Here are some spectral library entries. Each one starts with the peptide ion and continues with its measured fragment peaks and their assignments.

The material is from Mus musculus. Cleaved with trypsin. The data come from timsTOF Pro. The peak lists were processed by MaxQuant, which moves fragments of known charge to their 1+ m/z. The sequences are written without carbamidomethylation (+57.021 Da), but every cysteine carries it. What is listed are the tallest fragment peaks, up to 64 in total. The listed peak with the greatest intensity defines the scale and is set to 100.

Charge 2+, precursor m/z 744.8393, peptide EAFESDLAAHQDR
290.15 1 y2
303.05 1
314.15 2
330.14 2 b3-H2O
332.10 1
348.16 2 b3
364.14 1
365.68 2
418.20 4 y3
432.18 1
452.26 1
460.19 2
477.19 2 b4
485.28 2
517.22 3
528.20 1
529.20 1
530.26 1
545.26 1
547.25 1
551.25 1
555.26 12 y4
559.23 1
614.27 1
621.28 2
626.30 22 y5
626.79 2
636.28 2 y11-NH3²⁺
661.25 2 b6-H2O
663.30 3
672.34 2
680.31 5 y12²⁺
680.80 2
681.28 3
697.34 17 y6
705.80 2
728.32 2
735.30 2
735.83 7 prec-H2O²⁺
746.79 2
787.33 1
793.35 2
811.43 2
832.31 1
845.37 1 b8-H2O
863.32 1
863.38 2 b8
877.37 1
909.31 1
925.45 13 y8
960.36 3
1012.48 21 y9
1071.47 1 b10
1123.52 2 y10-H2O
1141.52 15 y10
1181.54 1 b11-H2O
1246.64 1
1288.58 16 y11
1297.58 1
1341.61 2 y12-H2O
1398.58 3
1472.66 9
1488.68 100
1492.69 18
Probability: 99%